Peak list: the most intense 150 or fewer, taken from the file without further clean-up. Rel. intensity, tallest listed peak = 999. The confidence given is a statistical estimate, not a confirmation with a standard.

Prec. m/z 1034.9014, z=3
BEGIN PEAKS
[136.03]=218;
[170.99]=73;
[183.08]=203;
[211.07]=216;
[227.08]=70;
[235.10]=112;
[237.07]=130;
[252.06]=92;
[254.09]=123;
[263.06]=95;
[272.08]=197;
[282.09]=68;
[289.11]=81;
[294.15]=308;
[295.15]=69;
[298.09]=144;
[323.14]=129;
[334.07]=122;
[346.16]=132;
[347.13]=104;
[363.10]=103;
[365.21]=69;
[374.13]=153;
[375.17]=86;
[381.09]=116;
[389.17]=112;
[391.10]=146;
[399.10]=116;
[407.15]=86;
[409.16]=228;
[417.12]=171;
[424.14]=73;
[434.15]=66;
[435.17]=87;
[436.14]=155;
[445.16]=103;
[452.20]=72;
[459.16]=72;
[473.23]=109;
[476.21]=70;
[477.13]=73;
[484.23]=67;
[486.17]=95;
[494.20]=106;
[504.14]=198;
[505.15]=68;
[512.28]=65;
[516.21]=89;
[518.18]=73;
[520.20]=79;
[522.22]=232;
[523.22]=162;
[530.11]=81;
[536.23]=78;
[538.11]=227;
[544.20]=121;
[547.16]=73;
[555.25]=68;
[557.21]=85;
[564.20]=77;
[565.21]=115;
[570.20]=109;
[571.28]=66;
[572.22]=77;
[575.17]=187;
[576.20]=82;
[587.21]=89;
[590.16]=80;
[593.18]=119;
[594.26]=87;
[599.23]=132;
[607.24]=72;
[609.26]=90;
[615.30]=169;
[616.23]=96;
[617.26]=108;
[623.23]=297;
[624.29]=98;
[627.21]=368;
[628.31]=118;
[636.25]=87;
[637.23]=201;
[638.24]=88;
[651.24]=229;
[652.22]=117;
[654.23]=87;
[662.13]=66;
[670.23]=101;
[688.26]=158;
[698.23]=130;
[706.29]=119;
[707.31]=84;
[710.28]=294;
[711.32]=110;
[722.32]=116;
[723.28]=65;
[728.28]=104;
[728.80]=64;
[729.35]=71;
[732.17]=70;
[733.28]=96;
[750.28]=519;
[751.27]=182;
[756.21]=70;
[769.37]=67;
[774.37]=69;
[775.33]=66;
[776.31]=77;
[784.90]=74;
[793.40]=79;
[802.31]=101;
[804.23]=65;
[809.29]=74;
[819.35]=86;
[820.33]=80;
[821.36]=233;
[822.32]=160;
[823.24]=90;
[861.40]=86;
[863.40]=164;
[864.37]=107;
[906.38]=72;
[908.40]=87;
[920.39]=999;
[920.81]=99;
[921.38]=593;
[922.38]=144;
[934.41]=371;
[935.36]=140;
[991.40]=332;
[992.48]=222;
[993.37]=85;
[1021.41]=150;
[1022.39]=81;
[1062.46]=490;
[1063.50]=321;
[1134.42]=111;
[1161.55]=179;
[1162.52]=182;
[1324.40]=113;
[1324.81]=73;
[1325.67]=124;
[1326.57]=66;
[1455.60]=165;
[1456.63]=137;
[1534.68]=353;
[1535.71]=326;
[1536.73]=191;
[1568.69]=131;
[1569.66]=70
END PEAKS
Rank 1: IGTYSLAIVSQAHNIPLYVAAPLSTIDFK
Estimated probability: 99%
Competing matches: none
Modified residues: none
Explained intensity: 35%
Backbone bonds with an ion: 15 of 28
Taxon: Trichodesmium erythraeum
Precursor neutral mass: 3101.682 Da
Stretches of unproven order: I1-G2, S5-A7, V9-N14, P16-Y18, P22-L23, T25-I26, F28-K29
Fragment annotation:
136.03	imm Y
170.99	b2
254.09	b3-H2O
272.08	b3
294.15	y2
391.10	y3-H2O
407.15	a4
409.16	y3
417.12	b4-H2O
435.17	b4
504.14	b5-H2O or y4-H2O
522.22	y4 or b5
607.24	a6
617.26	b6-H2O
623.23	y5
624.29	y5 isotope
688.26	b7-H2O
706.29	b7
710.28	y6
711.32	y6 isotope
728.28	b14++
784.90	b15++
819.35	b8
920.39	y8
991.40	y9
992.48	y9 isotope
1062.46	y10
1063.50	y10 isotope
1161.55	y11
1455.60	b14
1456.63	b14 isotope
1534.68	y14
1535.71	y14 isotope
1568.69	b15
1569.66	b15 isotope

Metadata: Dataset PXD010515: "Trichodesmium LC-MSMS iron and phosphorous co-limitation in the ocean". Organism of origin: Trichodesmium erythraeum IMS101. Recorded for this sample: strain: IMS101. Digest: trypsin. The experiment used Orbitrap Fusion as its mass spectrometer. Fragment m/z values are accurate only to about 0.5.